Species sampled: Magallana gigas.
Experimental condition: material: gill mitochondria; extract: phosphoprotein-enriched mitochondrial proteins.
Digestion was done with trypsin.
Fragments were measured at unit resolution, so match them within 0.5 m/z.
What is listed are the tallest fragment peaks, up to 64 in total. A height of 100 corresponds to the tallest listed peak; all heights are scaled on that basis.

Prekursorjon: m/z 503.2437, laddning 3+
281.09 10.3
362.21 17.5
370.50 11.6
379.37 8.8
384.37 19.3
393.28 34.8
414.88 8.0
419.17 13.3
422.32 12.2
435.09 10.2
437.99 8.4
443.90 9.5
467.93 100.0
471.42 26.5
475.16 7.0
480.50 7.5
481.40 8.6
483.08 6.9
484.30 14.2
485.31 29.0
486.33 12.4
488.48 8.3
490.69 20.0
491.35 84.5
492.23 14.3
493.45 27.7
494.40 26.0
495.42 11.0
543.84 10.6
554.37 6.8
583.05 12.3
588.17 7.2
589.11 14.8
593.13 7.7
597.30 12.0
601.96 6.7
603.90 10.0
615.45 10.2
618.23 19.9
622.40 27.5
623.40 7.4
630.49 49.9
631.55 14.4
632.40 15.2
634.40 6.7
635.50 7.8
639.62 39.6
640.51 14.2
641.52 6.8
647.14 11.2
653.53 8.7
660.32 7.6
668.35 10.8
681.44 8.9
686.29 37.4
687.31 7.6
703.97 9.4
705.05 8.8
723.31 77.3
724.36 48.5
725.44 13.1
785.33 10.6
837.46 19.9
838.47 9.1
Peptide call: EGQWNAVTEAFQK
Conf.: 0.99
Molecular formula: C67H98N18O22 | Calculated monoisotopic mass: 1506.7103 Da | Matched intensity: 25% | Cleavages seen: 5 of 12 | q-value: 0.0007 | Measured neutral mass: 1506.709 Da | Order not shown by the fragments: E1-A6, F11-K13
Interpreted peaks: 362.21: y6++, 393.28: b7++, 422.32: y3, 443.90: b8++, 493.45: y4, 543.84: b10++, 597.30: y10++ or b5-H2O, 622.40: y5, 623.40: y5 iso1, 686.29: b6, 687.31: b6 iso1, 723.31: y6, 785.33: b7